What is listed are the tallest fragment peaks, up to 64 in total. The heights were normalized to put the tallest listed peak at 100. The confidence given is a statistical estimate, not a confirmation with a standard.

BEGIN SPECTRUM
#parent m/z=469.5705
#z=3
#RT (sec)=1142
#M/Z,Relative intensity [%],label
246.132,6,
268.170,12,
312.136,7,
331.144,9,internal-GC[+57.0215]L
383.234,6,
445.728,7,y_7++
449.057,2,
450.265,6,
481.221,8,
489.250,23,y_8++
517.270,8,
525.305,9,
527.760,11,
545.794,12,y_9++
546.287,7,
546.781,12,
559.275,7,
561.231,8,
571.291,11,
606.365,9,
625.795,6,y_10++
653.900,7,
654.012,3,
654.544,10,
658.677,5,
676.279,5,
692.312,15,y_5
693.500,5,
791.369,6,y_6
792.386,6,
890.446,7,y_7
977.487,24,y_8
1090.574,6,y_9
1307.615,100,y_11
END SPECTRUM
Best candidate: VGC[+57.0215]LSVVC[+57.0215]DNKR [0.99]
Theoretical neutral mass: 1405.6806 Da; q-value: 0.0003; Species: Chlamydomonas reinhardtii; Measured neutral mass: 1405.690 Da; Order taken from the database: C8-R12

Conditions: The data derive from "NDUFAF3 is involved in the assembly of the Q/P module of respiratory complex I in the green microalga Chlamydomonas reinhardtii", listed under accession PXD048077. Material from Chlamydomonas reinhardtii was analysed. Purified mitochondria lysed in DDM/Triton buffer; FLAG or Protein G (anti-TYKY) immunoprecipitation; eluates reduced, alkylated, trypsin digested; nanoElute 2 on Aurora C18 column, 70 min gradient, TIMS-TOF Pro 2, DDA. The sample: material: purified mitochondria; extract: immunoprecipitation eluate. Peptides were generated by digestion with trypsin. The data come from Q Exactive.